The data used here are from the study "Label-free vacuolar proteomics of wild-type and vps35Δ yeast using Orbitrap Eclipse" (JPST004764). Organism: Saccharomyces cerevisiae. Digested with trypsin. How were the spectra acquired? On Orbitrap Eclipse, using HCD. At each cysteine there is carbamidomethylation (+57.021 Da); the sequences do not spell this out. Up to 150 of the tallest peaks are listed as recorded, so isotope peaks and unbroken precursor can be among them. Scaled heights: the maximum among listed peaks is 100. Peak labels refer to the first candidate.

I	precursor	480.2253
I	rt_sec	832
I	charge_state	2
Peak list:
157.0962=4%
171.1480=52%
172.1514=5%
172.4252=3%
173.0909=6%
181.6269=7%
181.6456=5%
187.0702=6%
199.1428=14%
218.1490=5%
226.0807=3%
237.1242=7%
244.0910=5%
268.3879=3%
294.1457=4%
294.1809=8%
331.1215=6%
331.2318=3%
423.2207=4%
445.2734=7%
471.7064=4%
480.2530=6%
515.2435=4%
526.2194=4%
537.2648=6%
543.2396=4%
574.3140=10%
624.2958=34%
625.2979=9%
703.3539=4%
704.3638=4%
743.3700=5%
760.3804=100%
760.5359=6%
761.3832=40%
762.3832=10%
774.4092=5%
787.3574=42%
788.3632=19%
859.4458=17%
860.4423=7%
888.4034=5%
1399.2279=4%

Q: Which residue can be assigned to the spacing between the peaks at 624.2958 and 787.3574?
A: The distance between the peaks is 163.0616, which fits the residue mass of tyrosine (Y), 163.0633.

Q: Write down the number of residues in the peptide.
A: A total of 8 residues.

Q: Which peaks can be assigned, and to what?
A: y2 +FK = 294.18; y3 +E = 423.22; y4 +N = 537.26; y5 +S = 624.30; y6 +Y = 787.36; y7 +T = 888.40; b2 +AT = 173.09; precursor-NH3++ = 471.71; int. SNE = 331.12; y5 M+1 = 625.30; y6 M+1 = 788.36

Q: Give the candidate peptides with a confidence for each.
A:
* ATYSNEFK | confident, 99%

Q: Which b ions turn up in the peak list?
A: b2.

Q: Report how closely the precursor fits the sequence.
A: The calculated m/z is 480.2271, so the error is -3.7 ppm.

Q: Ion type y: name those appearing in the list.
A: y2, y3, y4, y5, y6 and y7.